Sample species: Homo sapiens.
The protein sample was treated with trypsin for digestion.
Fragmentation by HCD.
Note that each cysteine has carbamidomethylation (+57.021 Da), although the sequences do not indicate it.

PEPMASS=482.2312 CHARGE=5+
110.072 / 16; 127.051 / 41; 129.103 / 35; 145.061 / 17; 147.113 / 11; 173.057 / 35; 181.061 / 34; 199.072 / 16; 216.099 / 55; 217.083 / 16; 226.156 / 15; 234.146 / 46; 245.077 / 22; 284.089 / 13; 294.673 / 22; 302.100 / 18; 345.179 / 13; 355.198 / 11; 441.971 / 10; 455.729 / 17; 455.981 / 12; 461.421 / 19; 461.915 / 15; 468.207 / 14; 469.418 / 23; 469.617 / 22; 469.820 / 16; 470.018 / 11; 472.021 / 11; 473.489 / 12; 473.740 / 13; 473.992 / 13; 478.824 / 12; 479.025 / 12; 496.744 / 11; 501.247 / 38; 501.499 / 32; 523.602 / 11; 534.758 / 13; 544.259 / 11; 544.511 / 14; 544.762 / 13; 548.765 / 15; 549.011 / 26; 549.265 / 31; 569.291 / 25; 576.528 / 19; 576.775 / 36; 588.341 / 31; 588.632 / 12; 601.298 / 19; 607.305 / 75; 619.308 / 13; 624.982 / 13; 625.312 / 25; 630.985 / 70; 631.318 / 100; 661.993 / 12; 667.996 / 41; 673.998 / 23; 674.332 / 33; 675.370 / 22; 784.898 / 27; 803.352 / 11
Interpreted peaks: 147.113 is y1 +K, 234.146 is y2 +S, 588.341 is y5 +PKE, 294.673 is y5 2+, 675.370 is y6 +S, 784.898 is y14 2+, 523.602 is y14 3+, 569.291 is y15 3+ +H, 607.305 is y17 3+ +GG, 630.985 is y18 3+ +A, 673.998 is y19 3+ +E, 216.099 is b2 +SQ, 129.103 is y1-H2O, 345.179 is y3-H2O, 199.072 is b2-NH3, 478.824 is parent-NH3 5+, 284.089 is GDE-H2O internal, 302.100 is GDE internal, 355.198 is PKE internal, 110.072 is H immonium, 479.025 is parent-NH3 5+ M+1, 631.318 is y18 3+ M+1, 674.332 is y19 3+ M+1
Best match: SQGDEAGGHGEDRPEPLSPKESK (0.90)
Modifications: none
Elemental formula: C98H155N31O40
Theoretical neutral mass: 2406.1048 Da
Precursor mass error: +6.2 ppm
Protein: Opioid growth factor receptor (OGFR, Q9NZT2)
Taxon: Homo sapiens
Observed mass: 2406.120 Da